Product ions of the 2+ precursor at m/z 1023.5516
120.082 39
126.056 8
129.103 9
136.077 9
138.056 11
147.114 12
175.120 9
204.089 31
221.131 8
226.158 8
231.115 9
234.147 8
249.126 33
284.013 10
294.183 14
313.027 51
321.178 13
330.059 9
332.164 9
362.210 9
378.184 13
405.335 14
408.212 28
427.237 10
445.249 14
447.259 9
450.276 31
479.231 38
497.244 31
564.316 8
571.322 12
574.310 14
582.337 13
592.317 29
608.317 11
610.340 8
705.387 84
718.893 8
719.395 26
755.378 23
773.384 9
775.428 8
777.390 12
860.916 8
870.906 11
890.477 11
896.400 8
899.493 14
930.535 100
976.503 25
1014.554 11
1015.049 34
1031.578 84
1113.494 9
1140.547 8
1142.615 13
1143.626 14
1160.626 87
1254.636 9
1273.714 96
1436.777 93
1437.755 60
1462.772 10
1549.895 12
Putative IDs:
1. FTFTLYLETPKPSISSSK	0.99
PTMs: none; Formula: C96H148N20O29; Calculated mass: 2045.0721 Da; Intensity explained: 66%; Bond coverage: 12 of 17; From protein: Pregnancy-specific beta-1-glycoprotein 8 (PSG8, Q9UQ74); Protein positions: 138-155; Species: Homo sapiens
Assigned peaks: imm. F at 120.08 | y1-H2O at 129.10 | imm. Y at 136.08 | y1 at 147.11 | a2 at 221.13 | int PK at 226.16 | b2-H2O at 231.12 | y2 at 234.15 | b2 at 249.13 | y3 at 321.18 | int FTL at 362.21 | b3-H2O at 378.18 | y4 at 408.21 | b4-H2O at 479.23 | b4 at 497.24 | b5-H2O at 592.32 | y7 at 705.39 | y13²⁺ at 718.89 | b6-H2O at 755.38 | y14²⁺ at 775.43 | y16-H2O²⁺ at 890.48 | y16²⁺ at 899.49 | y9 at 930.54 | parent-H2O²⁺ at 1014.55 | parent-NH3²⁺ at 1015.05 | y10 at 1031.58 | y11-H2O at 1142.62 | y11-H2O iso1 at 1143.63 | y11 at 1160.63 | y12 at 1273.71 | y13 at 1436.78

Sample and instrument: The material is from Homo sapiens. Acquired with HCD fragmentation.